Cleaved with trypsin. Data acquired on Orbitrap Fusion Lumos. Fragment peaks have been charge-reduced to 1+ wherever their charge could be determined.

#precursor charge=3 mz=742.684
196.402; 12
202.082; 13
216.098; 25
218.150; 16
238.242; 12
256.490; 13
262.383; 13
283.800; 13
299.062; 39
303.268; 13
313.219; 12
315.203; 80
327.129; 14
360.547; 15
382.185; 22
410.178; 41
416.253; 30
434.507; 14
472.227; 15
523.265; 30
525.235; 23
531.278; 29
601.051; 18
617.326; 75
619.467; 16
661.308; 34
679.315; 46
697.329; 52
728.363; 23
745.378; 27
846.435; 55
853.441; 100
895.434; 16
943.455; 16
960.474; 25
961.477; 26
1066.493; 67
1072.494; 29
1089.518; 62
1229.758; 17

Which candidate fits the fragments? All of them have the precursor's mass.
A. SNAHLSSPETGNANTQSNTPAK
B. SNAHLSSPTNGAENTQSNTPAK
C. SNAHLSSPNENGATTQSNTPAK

The answer is SNAHLSSPTNGAENTQSNTPAK, option B. Matches among the b and y ions: 11 for A, 14 for B and 10 for C.

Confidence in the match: 0.99
Peak labels: {"315.203": "y3", "617.326": "y6", "1066.493": "b11", "1089.518": "y10", "846.435": "y8", "697.329": "b7", "679.315": "b7-H2O", "410.178": "b4", "416.253": "y4", "523.265": "b5", "1072.494": "y10-NH3", "745.378": "y7", "961.477": "y9 13C", "216.098": "int(TN)", "960.474": "y9", "728.363": "y7-NH3", "525.235": "b11-NH3^2", "382.185": "a4", "895.434": "b9", "943.455": "y9-NH3", "218.150": "y2", "472.227": "y9-NH3^2", "202.082": "b2"}